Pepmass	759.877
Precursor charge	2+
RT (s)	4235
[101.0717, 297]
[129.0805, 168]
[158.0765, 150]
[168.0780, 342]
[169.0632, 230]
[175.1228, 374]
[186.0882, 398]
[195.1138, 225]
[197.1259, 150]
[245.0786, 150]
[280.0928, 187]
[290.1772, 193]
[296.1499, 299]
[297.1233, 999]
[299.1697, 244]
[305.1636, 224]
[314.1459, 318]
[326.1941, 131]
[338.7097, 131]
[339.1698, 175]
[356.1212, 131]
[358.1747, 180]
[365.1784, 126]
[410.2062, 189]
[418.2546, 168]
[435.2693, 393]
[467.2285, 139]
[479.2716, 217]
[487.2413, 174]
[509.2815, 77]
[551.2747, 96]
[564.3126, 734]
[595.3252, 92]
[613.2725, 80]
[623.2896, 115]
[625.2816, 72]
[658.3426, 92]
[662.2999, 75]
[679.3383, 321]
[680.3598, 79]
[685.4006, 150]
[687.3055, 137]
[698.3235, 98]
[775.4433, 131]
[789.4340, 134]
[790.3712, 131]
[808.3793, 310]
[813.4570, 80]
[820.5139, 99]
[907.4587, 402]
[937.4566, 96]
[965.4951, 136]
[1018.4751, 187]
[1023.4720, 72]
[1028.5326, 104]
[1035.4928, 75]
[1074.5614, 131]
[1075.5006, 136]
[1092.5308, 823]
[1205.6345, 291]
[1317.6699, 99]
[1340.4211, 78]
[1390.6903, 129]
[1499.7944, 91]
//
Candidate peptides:
#1 QGQLGQVEDELFR (prob. 99%)
Modifications: none; Theoretical neutral mass: 1517.7474 Da; Intensity explained: 56%; Backbone bonds with an ion: 10 of 12; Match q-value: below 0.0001; Protein: ATP synthase subunit delta (atpH, Q7DIC8); Protein positions: 116-128; Protein's organism: Corynebacterium glutamicum; Precursor neutral mass: 1517.739 Da; Order taken from the database: L11-R13
Interpreted peaks:
* 297.1233 = b3-NH3
* 1092.5308 = y9
* 564.3126 = y4
* 907.4587 = y7
* 186.0882 = b2
* 435.2693 = y3
* 168.0780 = b2-H2O
* 679.3383 = y5
* 314.1459 = b3
* 808.3793 = y6
* 101.0717 = a1
* 299.1697 = int GQL
* 169.0632 = b2-NH3
* 305.1636 = y2-NH3
* 410.2062 = b4-NH3
* 1018.4751 = y8-NH3
* 245.0786 = int ED
* 467.2285 = b5-NH3
* 1075.5006 = y9-NH3
* 790.3712 = y6-H2O
* 1390.6903 = y12
* 658.3426 = y11-H2O++
* 1035.4928 = y8

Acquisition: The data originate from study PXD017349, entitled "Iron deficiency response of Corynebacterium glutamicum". Taxonomy: Corynebacterium glutamicum ATCC 13032. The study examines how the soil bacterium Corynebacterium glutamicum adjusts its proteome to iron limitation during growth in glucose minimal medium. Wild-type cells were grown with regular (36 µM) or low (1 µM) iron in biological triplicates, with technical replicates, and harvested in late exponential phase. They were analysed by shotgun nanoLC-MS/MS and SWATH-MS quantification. Recorded for this sample: strain: ATCC 13032; genotype: wild type; material: cells; medium: glucose minimal medium; time: late exponential phase; treatment: regular iron; dose: 36 µM iron. The protease used was trypsin. Run on TripleTOF 6600.